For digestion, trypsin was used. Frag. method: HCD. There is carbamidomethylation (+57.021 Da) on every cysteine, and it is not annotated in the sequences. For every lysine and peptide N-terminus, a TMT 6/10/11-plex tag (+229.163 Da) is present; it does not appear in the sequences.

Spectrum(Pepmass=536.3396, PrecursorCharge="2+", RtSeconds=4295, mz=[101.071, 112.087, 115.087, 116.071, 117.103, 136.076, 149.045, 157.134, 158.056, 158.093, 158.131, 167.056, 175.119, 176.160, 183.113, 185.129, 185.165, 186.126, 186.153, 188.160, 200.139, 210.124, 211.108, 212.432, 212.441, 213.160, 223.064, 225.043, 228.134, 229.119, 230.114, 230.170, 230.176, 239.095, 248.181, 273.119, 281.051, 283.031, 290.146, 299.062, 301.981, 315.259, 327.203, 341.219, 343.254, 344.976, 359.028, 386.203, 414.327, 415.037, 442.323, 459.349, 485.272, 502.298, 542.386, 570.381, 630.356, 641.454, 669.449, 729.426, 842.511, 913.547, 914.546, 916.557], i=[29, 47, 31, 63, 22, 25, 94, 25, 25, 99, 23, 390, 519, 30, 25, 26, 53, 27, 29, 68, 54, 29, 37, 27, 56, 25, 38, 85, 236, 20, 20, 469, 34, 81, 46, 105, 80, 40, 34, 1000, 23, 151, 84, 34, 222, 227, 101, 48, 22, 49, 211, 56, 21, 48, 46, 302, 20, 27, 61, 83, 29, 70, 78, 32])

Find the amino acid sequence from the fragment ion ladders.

The 2+ precursor at m/z 536.3396 corresponds to a neutral mass of 1070.665 Da.

In the y series, reading runs from the C-terminus and begins at water plus a proton (19.018):
y1 175.119: +156.101 = R
y2 290.146: +115.027 = D
y4 502.298: +212.152 = a gap consistent with L/I + V
y5 630.356: +128.058 = Q
y6 729.426: +99.070 = V
Subtract the last y ion from the whole peptide (MH+): 342.25 = L/I with the terminal +229.16

b ladder (N-terminus first), start = proton (1.007):
b1 343.254: +342.247 = L/I with the terminal +229.16
b2 442.323: +99.069 = V
b3 570.381: +128.058 = Q
b4 669.449: +99.068 = V
From the last b ion to the whole peptide (MH+ - H2O): 384.21 = a stretch of undetermined residues

From b 669.449, y 290.146 and the neutral mass: 113.08 = L/I

The peptide assignment is IVQVIDR, for which the calculated mass is 1070.665 Da. The masses do not tell L from I, so that choice is not read from the ladders.

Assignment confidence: very high
Assigned peaks:
- 175.119: y1
- 230.170: intact tag
- 570.381: b3
- 343.254: b1
- 442.323: b2
- 315.259: a1
- 273.119: y2-NH3
- 158.093: y1-NH3
- 327.203: internal-VQV
- 729.426: y6
- 669.449: b4
- 386.203: y3-NH3
- 502.298: y4
- 112.087: Imm-R-NH3
- 542.386: a3
- 341.219: internal-QVI
- 290.146: y2
- 101.071: Imm-Q
- 641.454: a4
- 414.327: a2
- 485.272: y4-NH3
- 630.356: y5